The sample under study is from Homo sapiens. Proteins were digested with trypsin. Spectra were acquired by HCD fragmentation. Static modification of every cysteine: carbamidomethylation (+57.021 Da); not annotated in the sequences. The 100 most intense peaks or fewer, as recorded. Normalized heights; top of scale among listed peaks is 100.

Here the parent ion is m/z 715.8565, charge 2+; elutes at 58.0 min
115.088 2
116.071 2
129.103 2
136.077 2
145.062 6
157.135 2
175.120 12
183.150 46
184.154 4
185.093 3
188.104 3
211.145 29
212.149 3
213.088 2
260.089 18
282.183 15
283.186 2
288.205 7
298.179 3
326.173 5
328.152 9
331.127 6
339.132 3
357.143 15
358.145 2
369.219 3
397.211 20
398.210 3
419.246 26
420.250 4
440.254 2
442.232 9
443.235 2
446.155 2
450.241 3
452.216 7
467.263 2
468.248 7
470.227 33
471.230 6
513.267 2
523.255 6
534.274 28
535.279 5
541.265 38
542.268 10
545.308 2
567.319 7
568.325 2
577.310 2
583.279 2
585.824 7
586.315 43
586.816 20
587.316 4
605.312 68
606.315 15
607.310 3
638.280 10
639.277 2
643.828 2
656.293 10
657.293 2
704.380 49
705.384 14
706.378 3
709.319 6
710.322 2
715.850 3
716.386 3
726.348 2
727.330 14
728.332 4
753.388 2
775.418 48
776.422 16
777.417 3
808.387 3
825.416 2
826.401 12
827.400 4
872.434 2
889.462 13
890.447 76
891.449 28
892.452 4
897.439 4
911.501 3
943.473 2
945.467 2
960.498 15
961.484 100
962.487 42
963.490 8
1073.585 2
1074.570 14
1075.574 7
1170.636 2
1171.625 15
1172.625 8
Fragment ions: 145.062: b2; 175.120: y1; 183.150: internal PI-CO; 184.154: internal PI-CO isotope; 185.093: internal DP-CO; 211.145: internal PI; 212.149: internal PI isotope; 213.088: internal DP; 260.089: b3; 282.183: internal PIA; 283.186: internal PIA isotope; 288.205: y2; 326.173: internal DPI; 339.132: b4-H2O; 357.143: b4; 358.145: b4 isotope; 397.211: internal DPIA; 419.246: y3; 420.250: y3 isotope; 442.232: a5; 443.235: a5 isotope; 452.216: b5-H2O; 468.248: internal PIAN[+0.9840]A; 470.227: b5; 471.230: b5 isotope; 513.267: a6; 523.255: b6-H2O; 534.274: y4; 535.279: y4 isotope; 541.265: b6; 542.268: b6 isotope; 567.319: internal PIAN[+0.9840]AV; 568.325: internal PIAN[+0.9840]AV isotope; 577.310: y11-H2O++; 586.315: y11++; 586.816: y11++ isotope; 587.316: y11++ 2nd isotope; 605.312: y5; 606.315: y5 isotope; 638.280: b7-H2O; 639.277: b7-H2O isotope; 643.828: y12++; 656.293: b7; 657.293: b7 isotope; 704.380: y6; 705.384: y6 isotope; 709.319: b8-H2O; 710.322: b8-H2O isotope; 727.330: b8; 728.332: b8 isotope; 775.418: y7; 776.422: y7 isotope; 808.387: b9-H2O; 826.401: b9; 827.400: b9 isotope; 872.434: y8-H2O; 890.447: y8; 891.449: y8 isotope; 892.452: y8 2nd isotope; 897.439: b10; 943.473: y9-H2O; 961.484: y9; 962.487: y9 isotope; 963.490: y9 2nd isotope; 1074.570: y10; 1075.574: y10 isotope; 1171.625: y11; 1172.625: y11 isotope
Proposed peptide: SGDPIAN[+0.9840]AVADMLR
Confidence: 0.99
Modified residues: deamidation on N7
Formula: C59H99N17O22S
Mass error: +7.9 ppm
Species: Homo sapiens